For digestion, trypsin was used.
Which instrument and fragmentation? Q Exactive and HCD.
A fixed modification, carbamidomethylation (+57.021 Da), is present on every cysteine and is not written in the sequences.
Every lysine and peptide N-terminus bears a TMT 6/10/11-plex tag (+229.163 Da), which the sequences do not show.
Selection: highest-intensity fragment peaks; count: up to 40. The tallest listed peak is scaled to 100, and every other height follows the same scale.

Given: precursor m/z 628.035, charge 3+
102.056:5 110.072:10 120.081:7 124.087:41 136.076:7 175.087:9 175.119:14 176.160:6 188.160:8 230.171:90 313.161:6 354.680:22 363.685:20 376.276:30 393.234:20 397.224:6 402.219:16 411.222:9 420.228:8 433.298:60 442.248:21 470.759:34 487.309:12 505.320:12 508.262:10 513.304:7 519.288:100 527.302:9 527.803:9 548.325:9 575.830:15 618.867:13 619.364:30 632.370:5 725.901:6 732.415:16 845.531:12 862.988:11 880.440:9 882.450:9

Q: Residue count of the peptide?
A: 11 residues in total.

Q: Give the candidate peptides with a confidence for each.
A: {"GDKYDIIADGK": "99%"}

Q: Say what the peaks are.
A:
| m/z | ion |
|---|---|
| 136.076 | Y immonium |
| 230.171 | intact tag |
| 376.276 | y1 |
| 402.219 | b2 |
| 433.298 | y2 |
| 519.288 | b5 2+ |
| 548.325 | y3 |
| 575.830 | b6 2+ |
| 619.364 | y4 |
| 632.370 | b7 2+ |
| 845.531 | y6 |

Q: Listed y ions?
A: y1, y2, y3, y4 and y6.